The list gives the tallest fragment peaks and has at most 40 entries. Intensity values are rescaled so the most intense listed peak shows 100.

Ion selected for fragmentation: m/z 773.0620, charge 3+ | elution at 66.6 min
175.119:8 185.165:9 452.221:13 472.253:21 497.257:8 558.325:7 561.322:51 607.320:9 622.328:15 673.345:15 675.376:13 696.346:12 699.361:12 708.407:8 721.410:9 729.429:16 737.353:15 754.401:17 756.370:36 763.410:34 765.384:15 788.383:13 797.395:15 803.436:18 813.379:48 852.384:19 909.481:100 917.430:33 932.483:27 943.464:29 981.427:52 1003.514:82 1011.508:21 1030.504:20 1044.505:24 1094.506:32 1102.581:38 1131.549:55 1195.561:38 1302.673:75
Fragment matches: y4 (452.221), y6 (622.328), y7 (737.353), y8 (852.384), y9 (981.427), y10 (1094.506), y11 (1195.561), y6-CH4SO (558.325), y8-CH4SO (788.383), y9-CH4SO (917.430), y13-H2O^2 (696.346), y19-NH3^2 (1044.505), a2 (185.165)
Sequence: IVPNKQNNTLTIEDDGIGM[Oxidation]TK
Probability correct: 90%
Chemical formula: C97H165N27O36S | Error: +0.5 ppm | Share of listed intensity explained: 26% | Bond coverage: 7 of 20 | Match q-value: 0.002 | Source protein: Heat shock protein 90 (BN1205_082150, A0A0F7V6Y1) | Location: 67-87 | Organism: Toxoplasma gondii | Measured neutral mass: 2316.164 Da | Order not shown by the fragments: I1-L10, G16-I17, G18-K21

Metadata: Species in the dataset: Homo sapiens and Toxoplasma gondii RH. Experimental condition: strain: RH AP2XII-1 mAID / AP2XI-2 mAID; material: infected human foreskin fibroblast cells; genotype: AP2XII-1 and AP2XI-2 conditional double knockdown (auxin-inducible degron); treatment: indole-3-acetic acid (AP2 depletion); time: 48 h; medium: DMEM with 10% fetal bovine serum. Proteolytic enzyme: trypsin. Analysis was carried out on Q Exactive HF.